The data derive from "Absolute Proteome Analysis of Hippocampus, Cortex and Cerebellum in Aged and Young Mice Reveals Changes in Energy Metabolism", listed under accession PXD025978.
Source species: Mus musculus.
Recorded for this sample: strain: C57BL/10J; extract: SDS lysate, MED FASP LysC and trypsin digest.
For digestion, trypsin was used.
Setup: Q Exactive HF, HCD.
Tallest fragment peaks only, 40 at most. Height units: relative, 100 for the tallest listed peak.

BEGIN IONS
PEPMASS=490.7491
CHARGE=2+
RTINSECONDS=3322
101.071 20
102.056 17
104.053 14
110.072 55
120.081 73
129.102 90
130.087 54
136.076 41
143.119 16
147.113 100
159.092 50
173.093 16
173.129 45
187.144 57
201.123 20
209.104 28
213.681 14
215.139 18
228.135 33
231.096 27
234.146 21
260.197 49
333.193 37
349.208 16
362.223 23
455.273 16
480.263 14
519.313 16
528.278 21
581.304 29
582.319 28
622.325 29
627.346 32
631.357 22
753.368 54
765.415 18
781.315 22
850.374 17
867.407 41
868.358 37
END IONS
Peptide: INMCGLTTK
Certainty: 0.99
Also possible: none
Modified residues: none
Elemental formula: C40H73N11O13S2
Mass error: +0.6 ppm
Explained intensity: 35%
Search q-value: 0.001
Assigned peaks: 104.053 [imm M], 129.102 [y1-H2O], 130.087 [y1-NH3], 147.113 [y1], 228.135 [b2], 349.208 [y3], 519.313 [y5], 622.325 [y6], 753.368 [y7], 850.374 [y8-NH3], 867.407 [y8]